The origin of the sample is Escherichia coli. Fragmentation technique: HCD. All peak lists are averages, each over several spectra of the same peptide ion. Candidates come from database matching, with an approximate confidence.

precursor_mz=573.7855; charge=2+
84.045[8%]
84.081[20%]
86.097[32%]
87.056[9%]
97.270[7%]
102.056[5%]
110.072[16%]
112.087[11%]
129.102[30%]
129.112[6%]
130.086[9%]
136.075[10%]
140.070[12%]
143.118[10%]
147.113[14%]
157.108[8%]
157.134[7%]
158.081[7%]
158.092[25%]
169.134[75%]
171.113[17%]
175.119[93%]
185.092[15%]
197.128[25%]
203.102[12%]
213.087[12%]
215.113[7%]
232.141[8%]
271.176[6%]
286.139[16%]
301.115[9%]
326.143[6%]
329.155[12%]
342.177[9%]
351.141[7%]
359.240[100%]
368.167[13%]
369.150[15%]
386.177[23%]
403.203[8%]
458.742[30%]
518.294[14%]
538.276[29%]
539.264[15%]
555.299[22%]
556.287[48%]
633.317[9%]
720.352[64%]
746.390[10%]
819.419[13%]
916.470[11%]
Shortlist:
* ETPVSDETLR - 99%
Share of listed intensity explained: 36% | Bonds covered: 6 of 9 | Taxon: Escherichia coli | Order not fixed by the main ion series: E1-T2, E7-L9
Matched peaks:
84.045[8%] [imm(E-H2O)]
84.081[20%] [?]
86.097[32%] [imm(L/I)]
87.056[9%] [?]
97.270[7%] [?]
102.056[5%] [a1]
110.072[16%] [?]
112.087[11%] [imm(R-NH3)]
129.102[30%] [?]
129.112[6%] [imm(R)]
130.086[9%] [?]
136.075[10%] [?]
140.070[12%] [?]
143.118[10%] [?]
147.113[14%] [?]
157.108[8%] [y1-H2O]
157.134[7%] [?]
158.081[7%] [?]
158.092[25%] [y1-NH3]
169.134[75%] [?]
171.113[17%] [?]
175.119[93%] [y1]
185.092[15%] [?]
197.128[25%] [?]
203.102[12%] [a2]
213.087[12%] [b2-H2O]
215.113[7%] [?]
232.141[8%] [?]
271.176[6%] [y2-NH3]
286.139[16%] [?]
301.115[9%] [?]
326.143[6%] [?]
329.155[12%] [?]
342.177[9%] [?]
351.141[7%] [?]
359.240[100%] [?]
368.167[13%] [?]
369.150[15%] [?]
386.177[23%] [?]
403.203[8%] [?]
458.742[30%] [y8 2+]
518.294[14%] [y4]
538.276[29%] [?]
539.264[15%] [?]
555.299[22%] [?]
556.287[48%] [?]
633.317[9%] [y5]
720.352[64%] [y6]
746.390[10%] [?]
819.419[13%] [y7]
916.470[11%] [y8]